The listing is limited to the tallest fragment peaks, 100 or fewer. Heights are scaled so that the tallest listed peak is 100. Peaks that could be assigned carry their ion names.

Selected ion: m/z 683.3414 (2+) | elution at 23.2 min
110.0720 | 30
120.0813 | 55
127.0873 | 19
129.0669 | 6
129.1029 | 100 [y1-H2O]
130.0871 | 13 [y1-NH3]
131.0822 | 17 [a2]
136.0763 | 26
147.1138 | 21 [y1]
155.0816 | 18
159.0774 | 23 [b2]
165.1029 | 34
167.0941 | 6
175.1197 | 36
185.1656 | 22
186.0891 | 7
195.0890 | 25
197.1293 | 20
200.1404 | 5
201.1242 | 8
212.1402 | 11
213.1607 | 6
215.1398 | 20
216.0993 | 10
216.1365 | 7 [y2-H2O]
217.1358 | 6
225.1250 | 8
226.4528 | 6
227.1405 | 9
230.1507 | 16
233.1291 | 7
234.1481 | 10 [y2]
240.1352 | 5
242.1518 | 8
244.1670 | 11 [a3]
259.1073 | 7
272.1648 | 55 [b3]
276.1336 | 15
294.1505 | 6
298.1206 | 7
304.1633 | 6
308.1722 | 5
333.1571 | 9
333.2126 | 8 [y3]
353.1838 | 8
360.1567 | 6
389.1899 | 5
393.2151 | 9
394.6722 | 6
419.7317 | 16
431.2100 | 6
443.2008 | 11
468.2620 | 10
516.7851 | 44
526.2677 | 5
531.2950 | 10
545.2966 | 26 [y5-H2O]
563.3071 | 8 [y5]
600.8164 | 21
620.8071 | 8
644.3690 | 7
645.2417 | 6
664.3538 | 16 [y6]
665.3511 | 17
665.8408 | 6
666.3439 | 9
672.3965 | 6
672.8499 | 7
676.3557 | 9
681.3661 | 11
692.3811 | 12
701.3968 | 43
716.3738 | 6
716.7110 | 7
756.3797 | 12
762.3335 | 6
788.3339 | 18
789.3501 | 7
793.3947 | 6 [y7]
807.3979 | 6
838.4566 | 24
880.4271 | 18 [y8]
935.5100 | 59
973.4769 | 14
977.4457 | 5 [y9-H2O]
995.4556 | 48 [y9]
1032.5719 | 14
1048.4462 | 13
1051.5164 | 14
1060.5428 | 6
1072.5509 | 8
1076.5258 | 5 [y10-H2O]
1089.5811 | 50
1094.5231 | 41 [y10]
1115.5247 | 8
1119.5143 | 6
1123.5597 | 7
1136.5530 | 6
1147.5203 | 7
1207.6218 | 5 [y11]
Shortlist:
1) SAIVDSETTEVSK, near certain
Precursor mass error: +0.8 ppm
Matched intensity: 29%
Bond coverage: 10 of 12
Residues the ladder does not order: S1-A2, T9-E10

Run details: Enzyme used for proteolysis: trypsin. The method of fragmentation was HCD.